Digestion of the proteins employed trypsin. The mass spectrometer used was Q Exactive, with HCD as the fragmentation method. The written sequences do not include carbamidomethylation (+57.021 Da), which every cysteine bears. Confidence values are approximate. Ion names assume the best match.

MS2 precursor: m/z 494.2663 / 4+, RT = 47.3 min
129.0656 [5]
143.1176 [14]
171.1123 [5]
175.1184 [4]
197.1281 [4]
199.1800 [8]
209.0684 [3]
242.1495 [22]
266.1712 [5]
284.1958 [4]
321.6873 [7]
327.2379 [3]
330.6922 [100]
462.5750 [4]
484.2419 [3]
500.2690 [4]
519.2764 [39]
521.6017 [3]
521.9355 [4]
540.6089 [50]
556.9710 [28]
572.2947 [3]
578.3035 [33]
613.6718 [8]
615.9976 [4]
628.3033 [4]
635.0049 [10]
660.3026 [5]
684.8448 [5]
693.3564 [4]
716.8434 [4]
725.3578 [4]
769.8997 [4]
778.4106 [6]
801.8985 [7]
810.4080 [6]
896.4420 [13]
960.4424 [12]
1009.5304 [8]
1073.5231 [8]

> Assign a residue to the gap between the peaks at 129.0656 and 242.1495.
A gap of 113.0839 fits leucine or isoleucine (L/I), residue mass 113.0841.

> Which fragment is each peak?
y(1)+ +R (175.1184), y(4)++ +RLS (266.1712), y(5)++ +E (330.6922), y(11)++ (725.3578), y(12)+++ +L (521.6017), y(13)++ +G (810.4080), y(13)+++ (540.6089), y(14)+++ +L (578.3035), y(15)+++ +L (615.9976), y(16)+++ +G (635.0049), b(2)+ +AG (129.0656), b(3)+ +L (242.1495), y(5)-H2O++ (321.6873), y(10)-NH3++ (660.3026), y(11)-CH4SO++ (693.3564), y(11)-NH3++ (716.8434), y(13)-CH4SO++ (778.4106), y(13)-NH3++ (801.8985), internal-GL-CO (143.1176), internal-GL (171.1123), internal-GLL (284.1958), y(12)+++ isotope (521.9355)

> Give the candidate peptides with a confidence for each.
AGLLGLLEEM[Oxidation]RDERLSR
Chance of being right: 0.99
Close rivals: nothing close

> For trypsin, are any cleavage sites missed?
After R11 and R14; 2 in total.

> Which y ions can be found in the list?
y1, y4, y5, y11, y12, y13, y14, y15 and y16.